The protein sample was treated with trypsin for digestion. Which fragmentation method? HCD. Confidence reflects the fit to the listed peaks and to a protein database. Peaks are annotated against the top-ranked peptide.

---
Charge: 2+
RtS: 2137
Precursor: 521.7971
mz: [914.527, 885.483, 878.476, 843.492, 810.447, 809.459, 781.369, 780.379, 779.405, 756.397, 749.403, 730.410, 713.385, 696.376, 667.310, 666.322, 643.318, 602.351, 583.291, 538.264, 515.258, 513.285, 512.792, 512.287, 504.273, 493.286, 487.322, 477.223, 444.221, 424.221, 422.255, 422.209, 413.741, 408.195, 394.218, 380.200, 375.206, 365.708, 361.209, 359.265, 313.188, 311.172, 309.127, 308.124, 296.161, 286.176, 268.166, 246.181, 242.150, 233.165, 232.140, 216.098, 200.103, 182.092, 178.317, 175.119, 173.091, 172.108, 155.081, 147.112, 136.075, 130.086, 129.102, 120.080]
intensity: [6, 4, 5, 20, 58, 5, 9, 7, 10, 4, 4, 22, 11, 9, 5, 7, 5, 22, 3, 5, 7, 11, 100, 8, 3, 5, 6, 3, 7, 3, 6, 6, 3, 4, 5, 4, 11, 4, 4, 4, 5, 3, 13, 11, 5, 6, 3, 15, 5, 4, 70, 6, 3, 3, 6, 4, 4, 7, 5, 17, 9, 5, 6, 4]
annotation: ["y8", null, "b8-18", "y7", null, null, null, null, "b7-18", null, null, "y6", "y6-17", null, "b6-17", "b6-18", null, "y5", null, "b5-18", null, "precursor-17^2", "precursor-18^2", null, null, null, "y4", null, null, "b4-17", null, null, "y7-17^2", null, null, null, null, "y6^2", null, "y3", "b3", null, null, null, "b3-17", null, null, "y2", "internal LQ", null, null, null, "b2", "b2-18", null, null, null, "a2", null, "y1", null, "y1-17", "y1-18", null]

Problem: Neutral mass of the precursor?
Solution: It is 1041.580 Da, since (m/z − 1.00728) × 2 gives that value.

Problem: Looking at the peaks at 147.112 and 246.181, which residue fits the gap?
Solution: Gap: 99.069 | Match: valine (V) | Residue mass: 99.068

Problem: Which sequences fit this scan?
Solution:
1. QALQDQIVK - firm

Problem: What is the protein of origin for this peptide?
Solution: Zeta toxin, P-loop nucleoside triphosphate hydrolase (Rt10032_c05g2208, A0A511KCU4, Rhodotorula toruloides), residues 110 to 118; the same sequence is also encoded elsewhere (other genes: 2).

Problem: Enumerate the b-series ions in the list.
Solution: b2 and b3.